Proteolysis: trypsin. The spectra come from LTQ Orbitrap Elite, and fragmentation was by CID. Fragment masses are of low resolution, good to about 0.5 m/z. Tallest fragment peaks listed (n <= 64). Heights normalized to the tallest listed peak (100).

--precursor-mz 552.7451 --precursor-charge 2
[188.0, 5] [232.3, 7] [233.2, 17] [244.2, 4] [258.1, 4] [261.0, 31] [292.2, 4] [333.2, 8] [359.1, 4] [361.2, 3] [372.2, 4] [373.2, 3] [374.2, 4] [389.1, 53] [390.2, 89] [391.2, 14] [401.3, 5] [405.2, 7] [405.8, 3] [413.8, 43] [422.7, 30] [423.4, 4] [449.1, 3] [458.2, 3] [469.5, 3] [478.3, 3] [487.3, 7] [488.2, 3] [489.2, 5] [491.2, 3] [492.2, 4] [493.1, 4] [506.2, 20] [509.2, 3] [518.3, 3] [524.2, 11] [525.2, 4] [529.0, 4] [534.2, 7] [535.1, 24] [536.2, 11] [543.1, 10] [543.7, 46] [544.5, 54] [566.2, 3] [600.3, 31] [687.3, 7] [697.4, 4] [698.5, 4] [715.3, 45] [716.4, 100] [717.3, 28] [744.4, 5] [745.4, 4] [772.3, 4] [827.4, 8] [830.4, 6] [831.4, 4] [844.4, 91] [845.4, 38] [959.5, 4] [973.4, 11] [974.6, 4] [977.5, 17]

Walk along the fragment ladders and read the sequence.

The neutral mass of the precursor (m/z 552.7451, 2+) is 1103.476 Da.

The y series goes from the C-terminus, and its starting value is water plus a proton (19.018):
y2 232.3: +213.3 = a gap that fits G + R, or N + V (order open)
y3 333.2: +100.9 = T
y4 390.2: +57.0 = G
y6 716.4: +326.2 = a gap consistent with Y + Y
y7 844.4: +128.0 = K/Q
y8 973.4: +129.0 = E
How far from the last y ion to MH+? 131.1 = M

b ions: N-terminus first, starting mass one proton (1.007):
b2 261.0: +260.0 = a gap that fits E + M, or F + L/I, or L/I + M(+15.99), or P + Y (order open)
b3 389.1: +128.1 = K/Q
b5 715.3: +326.2 = a gap consistent with Y + Y
b6 772.3: +57.0 = G
Difference between MH+ less water and the last b ion: 314.2 = a gap that fits K/Q + W (order open)

That gives ME(K/Q)<gap 326.2>GT<gap 213.3>; these steps do not settle the rest.

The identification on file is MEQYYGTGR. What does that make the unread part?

326.2 = YY (calculated 326.127)
213.3 = GR (calculated 213.123)
Peptide mass: 1103.471 Da (calculated).

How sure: near certain
Fragment ions: [(232.3, "y(2)"), (233.2, "a(2)"), (261.0, "b(2)"), (333.2, "y(3)"), (361.2, "a(3)"), (389.1, "b(3)"), (390.2, "y(4)"), (391.2, "y(4) isotope"), (422.7, "y(7)^2"), (487.3, "y(8)^2"), (524.2, "a(4)"), (534.2, "b(4)-H2O"), (535.1, "b(4)-NH3"), (536.2, "b(4)-NH3 isotope"), (543.7, "p-H2O^2"), (687.3, "a(5)"), (715.3, "b(5)"), (716.4, "y(6)"), (717.3, "y(6) isotope"), (772.3, "b(6)"), (827.4, "y(7)-NH3"), (844.4, "y(7)"), (845.4, "y(7) isotope"), (973.4, "y(8)"), (974.6, "y(8) isotope")]